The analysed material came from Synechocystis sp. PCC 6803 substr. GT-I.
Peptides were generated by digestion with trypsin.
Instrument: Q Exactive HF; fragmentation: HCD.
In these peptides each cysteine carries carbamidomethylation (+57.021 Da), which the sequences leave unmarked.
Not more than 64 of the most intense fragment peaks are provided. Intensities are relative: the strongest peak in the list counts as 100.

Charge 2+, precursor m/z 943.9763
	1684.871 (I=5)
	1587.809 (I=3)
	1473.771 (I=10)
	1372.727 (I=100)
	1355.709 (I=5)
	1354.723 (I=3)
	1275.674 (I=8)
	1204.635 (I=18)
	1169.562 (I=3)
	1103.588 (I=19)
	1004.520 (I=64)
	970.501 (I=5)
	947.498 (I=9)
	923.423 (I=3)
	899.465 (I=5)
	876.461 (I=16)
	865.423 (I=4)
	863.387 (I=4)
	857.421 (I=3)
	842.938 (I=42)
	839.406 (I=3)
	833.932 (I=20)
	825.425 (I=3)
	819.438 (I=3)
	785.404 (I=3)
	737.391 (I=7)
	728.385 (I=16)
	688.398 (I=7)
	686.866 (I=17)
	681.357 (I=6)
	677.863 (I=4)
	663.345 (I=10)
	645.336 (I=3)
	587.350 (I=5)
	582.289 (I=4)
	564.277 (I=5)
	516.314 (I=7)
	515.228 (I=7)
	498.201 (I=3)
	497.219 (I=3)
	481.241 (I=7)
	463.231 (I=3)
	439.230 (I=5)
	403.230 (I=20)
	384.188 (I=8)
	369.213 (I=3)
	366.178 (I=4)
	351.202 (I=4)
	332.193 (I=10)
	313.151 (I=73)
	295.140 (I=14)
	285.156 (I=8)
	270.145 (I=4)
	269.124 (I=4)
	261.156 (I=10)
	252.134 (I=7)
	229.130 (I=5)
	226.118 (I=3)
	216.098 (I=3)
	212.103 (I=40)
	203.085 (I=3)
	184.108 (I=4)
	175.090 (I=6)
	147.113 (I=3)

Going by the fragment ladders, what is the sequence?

Precursor: m/z 943.9763; charge: 2+; neutral mass: 1885.938 Da.

y ions read from the C-terminal end; the starting point is water plus a proton (19.018):
y1 147.113: +128.095 = K
y2 261.156: +114.043 = N
y3 332.193: +71.037 = A
y4 403.230: +71.037 = A
y5 516.314: +113.084 = L/I
y6 587.350: +71.036 = A
y7 688.398: +101.048 = T
y8 819.438: +131.040 = M
y9 876.461: +57.023 = G
y10 947.498: +71.037 = A
y11 1004.520: +57.022 = G
y12 1103.588: +99.068 = V
y13 1204.635: +101.047 = T
y14 1275.674: +71.039 = A
y15 1372.727: +97.053 = P
y16 1473.771: +101.044 = T
y17 1587.809: +114.038 = N
y18 1684.871: +97.062 = P
From the end of the y ladder to the whole peptide (MH+): 202.07 = maybe A + M, or D + S; order not shown

b ions: N-terminus first, starting mass one proton (1.007):
b2 203.085: +202.078 = maybe A + M, or D + S, or T + T; order not shown
b 515.228: +312.143 = an unread stretch

Result: (202.078 Da)PNTPATVGAGMTALAANK, incomplete where a mass is shown. L stands for leucine or isoleucine, which have the same mass.

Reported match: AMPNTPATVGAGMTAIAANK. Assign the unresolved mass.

AM weighs 202.078, for the gap of 202.078.
The peptide's calculated mass is 1885.939 Da.

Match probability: 99%
Fragment ions:
147.113 y1
261.156 y2
332.193 y3
403.230 y4
516.314 y5
587.350 y6
688.398 y7
819.438 y8
876.461 y9
947.498 y10
1004.520 y11
1103.588 y12
1204.635 y13
1275.674 y14
1372.727 y15
686.866 y15++
1473.771 y16
737.391 y16++
1587.809 y17
1684.871 y18
842.938 y18++
203.085 b2
515.228 b5
1354.723 y15-H2O
1355.709 y15-NH3
677.863 y15-H2O++
728.385 y16-H2O++
785.404 y17-H2O++
833.932 y18-H2O++
497.219 b5-H2O
498.201 b5-NH3
865.423 b9-H2O
923.423 b10-NH3
175.090 a2
184.108 internal-PN-CO
212.103 internal-PN
216.098 internal-NT
252.134 internal-TPA-H2O
270.145 internal-TPA
285.156 internal-VGAG
295.140 internal-PNT-H2O
313.151 internal-PNT
369.213 internal-PATV
384.188 internal-NTPA
481.241 internal-PNTPA
582.289 internal-PNTPAT